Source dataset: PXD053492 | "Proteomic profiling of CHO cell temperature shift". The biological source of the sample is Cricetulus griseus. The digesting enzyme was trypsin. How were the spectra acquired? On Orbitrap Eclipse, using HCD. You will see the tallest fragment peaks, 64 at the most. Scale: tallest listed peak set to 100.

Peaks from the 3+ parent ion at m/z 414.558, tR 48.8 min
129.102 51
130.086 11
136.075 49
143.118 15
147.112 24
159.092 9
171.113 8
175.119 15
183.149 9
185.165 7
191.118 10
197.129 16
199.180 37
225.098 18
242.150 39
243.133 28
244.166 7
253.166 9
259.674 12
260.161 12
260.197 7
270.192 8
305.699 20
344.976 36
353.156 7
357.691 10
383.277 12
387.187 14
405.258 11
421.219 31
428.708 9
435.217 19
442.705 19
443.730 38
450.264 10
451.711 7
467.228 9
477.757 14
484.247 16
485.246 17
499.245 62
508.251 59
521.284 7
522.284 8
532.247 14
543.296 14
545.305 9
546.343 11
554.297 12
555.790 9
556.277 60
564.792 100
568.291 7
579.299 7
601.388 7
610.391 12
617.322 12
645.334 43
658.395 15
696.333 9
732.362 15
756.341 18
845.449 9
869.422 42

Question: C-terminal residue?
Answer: L/I = leucine or isoleucine.

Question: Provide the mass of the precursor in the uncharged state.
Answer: Mass (neutral) 1240.652 Da, computed as (m/z − 1.00728) × 3.

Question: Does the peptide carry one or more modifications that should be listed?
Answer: No, there is none to report.

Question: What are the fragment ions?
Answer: y2 260.161, y4 484.247, y6 696.333, y8^2+ 508.251, y9^2+ 564.792, b3 383.277, b4 546.343, b7 845.449, b9^2+ 555.790, y2-18 242.150, y2-17 243.133, y4-17 467.228, y8-18^2+ 499.245, y9-17^2+ 556.277, a2 199.180, int SHQ 353.156, imm Y 136.075

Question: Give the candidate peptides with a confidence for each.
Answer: IIRYPDSHQL [99%]

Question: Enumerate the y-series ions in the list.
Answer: y2, y4, y6, y8 and y9.

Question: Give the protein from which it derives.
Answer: Ras GTPase-activating protein-binding protein 2 (H671_1g3433, A0A061IHV8), residues 479 to 488; it is shared, with other genes numbering 1.

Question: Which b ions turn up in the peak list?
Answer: b3, b4, b7 and b9.

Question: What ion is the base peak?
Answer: The peak at m/z 564.792 is assigned to y9^2+, which represents the last 9 residues (IRYPDSHQL), charge 2+.